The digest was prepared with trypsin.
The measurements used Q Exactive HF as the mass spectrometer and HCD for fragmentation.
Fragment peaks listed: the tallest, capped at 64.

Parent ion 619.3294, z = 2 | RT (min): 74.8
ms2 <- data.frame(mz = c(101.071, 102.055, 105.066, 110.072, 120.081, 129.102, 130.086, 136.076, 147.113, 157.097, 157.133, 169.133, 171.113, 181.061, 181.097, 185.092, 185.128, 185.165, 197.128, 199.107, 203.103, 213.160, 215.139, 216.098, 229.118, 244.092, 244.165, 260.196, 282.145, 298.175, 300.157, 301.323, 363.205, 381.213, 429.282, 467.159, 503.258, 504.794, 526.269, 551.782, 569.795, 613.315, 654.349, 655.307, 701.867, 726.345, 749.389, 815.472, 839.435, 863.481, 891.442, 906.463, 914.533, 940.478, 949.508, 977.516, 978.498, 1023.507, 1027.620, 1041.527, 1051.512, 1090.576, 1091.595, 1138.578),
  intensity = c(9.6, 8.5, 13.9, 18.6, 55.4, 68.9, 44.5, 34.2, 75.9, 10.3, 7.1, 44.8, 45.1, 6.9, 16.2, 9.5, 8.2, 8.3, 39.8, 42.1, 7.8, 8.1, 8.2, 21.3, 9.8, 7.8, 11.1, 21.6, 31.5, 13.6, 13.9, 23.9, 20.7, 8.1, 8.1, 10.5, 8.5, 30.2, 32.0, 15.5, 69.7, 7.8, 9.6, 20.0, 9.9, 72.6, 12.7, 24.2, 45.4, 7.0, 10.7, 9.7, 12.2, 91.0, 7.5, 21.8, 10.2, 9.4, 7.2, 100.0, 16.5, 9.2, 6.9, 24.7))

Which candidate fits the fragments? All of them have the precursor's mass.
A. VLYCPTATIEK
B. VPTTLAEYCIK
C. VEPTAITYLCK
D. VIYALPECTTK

The answer is B. Matches (b and y ions) = 4 for A, 13 for B, 6 for C and 4 for D.

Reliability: 99%
Matched peaks: 102.06 imm E | 129.10 y1-H2O | 130.09 y1-NH3 | 136.08 imm Y | 147.11 y1 | 157.13 internal-LA-CO | 169.13 a2 | 171.11 internal-PT-CO | 181.10 internal-PT-H2O | 185.09 internal-TT-H2O | 185.13 internal-LA | 197.13 b2 | 199.11 internal-PT | 203.10 internal-TT | 215.14 internal-TL | 260.20 y2 | 282.15 internal-PTT-H2O | 298.18 b3 | 300.16 internal-PTT | 363.21 y3 | 381.21 b4-H2O | 467.16 internal-AEYC | 526.27 y4 | 569.80 y10^2 | 613.32 internal-PTTLAE | 655.31 y5 | 726.35 y6 | 839.44 y7 | 940.48 y8 | 1023.51 y9-H2O | 1041.53 y9 | 1138.58 y10